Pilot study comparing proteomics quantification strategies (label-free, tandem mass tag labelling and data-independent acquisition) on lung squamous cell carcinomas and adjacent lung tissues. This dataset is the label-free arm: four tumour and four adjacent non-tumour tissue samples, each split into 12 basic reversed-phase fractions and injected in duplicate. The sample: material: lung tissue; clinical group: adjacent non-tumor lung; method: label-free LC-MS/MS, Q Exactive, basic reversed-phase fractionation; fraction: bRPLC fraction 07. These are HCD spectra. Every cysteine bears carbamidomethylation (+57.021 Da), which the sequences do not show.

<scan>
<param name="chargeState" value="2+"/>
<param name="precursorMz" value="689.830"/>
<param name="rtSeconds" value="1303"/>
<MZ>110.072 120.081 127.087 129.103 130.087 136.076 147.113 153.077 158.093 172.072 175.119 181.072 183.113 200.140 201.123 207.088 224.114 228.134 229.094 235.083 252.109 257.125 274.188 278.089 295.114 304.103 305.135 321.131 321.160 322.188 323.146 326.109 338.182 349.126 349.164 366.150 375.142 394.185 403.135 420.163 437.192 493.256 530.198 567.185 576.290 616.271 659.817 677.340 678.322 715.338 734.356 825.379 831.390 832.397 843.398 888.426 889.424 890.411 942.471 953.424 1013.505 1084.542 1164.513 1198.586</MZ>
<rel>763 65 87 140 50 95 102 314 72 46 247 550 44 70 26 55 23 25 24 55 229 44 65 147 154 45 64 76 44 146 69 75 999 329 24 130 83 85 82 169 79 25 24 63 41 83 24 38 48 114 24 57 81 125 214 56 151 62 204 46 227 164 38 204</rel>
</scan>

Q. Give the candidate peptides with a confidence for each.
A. [Carbamyl]-HNAAVQVYDYR
Match probability: 99%

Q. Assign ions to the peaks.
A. {"y2": 338.182, "imm(H)": 110.072, "b1": 181.072, "b3-17": 349.126, "a1": 153.077, "y1": 175.119, "y8": 1013.505, "y6": 843.398, "y7": 942.471, "y10": 1198.586, "b4-17": 420.163, "y9": 1084.542, "b2": 295.114, "b2-17": 278.089, "b3": 366.150, "y5": 715.338, "imm(Y)": 136.076, "y4": 616.271, "b4": 437.192, "y1-17": 158.093, "internal VQ-28": 200.140, "y6-18": 825.379, "internal NAA": 257.125, "y2-17": 321.160, "internal VQ": 228.134}